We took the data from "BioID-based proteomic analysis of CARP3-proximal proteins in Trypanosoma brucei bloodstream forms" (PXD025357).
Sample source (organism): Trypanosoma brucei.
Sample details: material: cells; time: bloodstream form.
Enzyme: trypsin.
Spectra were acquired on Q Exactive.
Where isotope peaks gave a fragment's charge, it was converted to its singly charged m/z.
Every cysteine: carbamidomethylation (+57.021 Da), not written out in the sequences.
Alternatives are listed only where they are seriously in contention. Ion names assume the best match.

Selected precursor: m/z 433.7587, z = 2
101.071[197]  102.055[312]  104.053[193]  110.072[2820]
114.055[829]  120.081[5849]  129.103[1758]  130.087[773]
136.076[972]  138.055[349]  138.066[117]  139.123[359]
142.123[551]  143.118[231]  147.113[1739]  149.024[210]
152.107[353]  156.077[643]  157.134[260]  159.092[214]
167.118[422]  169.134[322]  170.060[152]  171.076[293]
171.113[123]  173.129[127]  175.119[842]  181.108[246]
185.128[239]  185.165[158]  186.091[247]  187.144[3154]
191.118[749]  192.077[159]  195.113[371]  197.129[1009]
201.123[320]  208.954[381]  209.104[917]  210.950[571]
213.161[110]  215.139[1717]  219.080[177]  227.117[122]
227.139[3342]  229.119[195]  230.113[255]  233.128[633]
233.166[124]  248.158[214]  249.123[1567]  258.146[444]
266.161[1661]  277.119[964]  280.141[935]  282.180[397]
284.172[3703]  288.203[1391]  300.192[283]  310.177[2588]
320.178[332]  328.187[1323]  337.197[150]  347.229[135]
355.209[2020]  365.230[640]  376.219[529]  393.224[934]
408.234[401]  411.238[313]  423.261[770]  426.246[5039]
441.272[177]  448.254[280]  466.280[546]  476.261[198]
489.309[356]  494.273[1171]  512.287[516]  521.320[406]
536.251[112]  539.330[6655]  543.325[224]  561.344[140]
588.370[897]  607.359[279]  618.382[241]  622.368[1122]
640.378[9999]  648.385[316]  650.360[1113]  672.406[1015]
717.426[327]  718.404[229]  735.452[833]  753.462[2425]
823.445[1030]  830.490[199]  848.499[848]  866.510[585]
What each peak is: 110.07 immonium H, 114.06 b1, 129.10 y1-H2O, 130.09 y1-NH3, 147.11 y1, 157.13 int LA-CO, 181.11 int AH-CO, 185.13 int LA, 187.14 int LT-CO, 197.13 int LT-H2O, 209.10 int AH, 215.14 int LT, 227.14 b2, 266.16 y2-H2O, 280.14 int AAH, 284.17 y2, 300.19 a3, 310.18 b3-H2O, 328.19 b3, 337.20 y3-H2O, 355.21 y3, 393.22 int LAAH, 408.23 y4-H2O, 423.26 b4-H2O, 426.25 y4, 441.27 b4, 539.33 y5, 622.37 y6-H2O, 640.38 y6, 735.45 y7-H2O, 753.46 y7, 866.51 prec
Matches:
1) (ac)-ALTLAAHK - 99%
Modified residues: acetylation on the N-terminus
Molecular formula: C39H67N11O11
Explained intensity: 63%
Bond coverage: 7 of 7
From protein: 2,3-bisphosphoglycerate-independent phosphoglycerate mutase (PGAM, Q38AH1)
Species: Trypanosoma brucei